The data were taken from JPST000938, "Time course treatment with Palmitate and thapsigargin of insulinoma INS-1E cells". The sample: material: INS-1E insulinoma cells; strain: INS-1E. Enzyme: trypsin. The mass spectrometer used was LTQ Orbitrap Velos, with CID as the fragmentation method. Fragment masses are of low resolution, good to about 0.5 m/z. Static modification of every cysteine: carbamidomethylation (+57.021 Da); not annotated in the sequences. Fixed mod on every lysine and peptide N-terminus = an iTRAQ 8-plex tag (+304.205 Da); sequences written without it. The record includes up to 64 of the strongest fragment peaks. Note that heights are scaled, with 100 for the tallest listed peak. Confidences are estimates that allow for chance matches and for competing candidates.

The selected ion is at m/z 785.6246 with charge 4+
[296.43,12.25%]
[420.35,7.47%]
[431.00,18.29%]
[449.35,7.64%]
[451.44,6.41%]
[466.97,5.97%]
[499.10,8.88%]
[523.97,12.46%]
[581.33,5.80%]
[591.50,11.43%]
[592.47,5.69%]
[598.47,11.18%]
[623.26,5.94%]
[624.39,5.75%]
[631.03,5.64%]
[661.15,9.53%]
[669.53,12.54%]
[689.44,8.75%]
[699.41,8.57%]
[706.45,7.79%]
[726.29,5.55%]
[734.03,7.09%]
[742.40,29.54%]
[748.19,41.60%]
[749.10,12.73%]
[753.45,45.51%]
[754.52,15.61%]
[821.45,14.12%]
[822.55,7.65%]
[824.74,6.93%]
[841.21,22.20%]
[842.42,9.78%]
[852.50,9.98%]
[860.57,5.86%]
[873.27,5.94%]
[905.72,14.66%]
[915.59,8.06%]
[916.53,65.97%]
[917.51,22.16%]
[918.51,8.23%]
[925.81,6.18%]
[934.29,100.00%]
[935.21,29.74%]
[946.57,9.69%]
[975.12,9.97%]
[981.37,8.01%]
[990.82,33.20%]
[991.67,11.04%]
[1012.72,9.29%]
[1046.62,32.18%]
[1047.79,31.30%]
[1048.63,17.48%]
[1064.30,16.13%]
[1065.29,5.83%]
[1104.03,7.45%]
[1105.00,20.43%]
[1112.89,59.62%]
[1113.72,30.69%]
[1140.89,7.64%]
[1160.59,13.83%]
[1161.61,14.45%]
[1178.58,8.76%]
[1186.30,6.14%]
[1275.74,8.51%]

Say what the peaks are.
296.43 (y4++) | 420.35 (b1) | 431.00 (y7++) | 449.35 (a2) | 466.97 (y12+++) | 499.10 (y13+++) | 523.97 (y9++) | 591.50 (y4) | 592.47 (y4 M+1) | 623.26 (y17+++) | 624.39 (b3) | 631.03 (y11++) | 689.44 (y5-NH3) | 699.41 (y12++) | 706.45 (y5) | 742.40 (y20+++) | 748.19 (y13++) | 753.45 (b4) | 754.52 (b4 M+1) | 841.21 (y15++) | 860.57 (y7) | 905.72 (y16++) | 916.53 (b5) | 917.51 (b5 M+1) | 934.29 (y17++) | 990.82 (y18++) | 1046.62 (y9) | 1064.30 (y19++) | 1112.89 (y20++) | 1160.59 (b7) | 1161.61 (y10)

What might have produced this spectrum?
DGM[+15.9949]EYPFIGEGEPHVDGEPGDLRFR (confidence 99%)

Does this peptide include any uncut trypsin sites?
Missed cleavage count: 1; located after R23.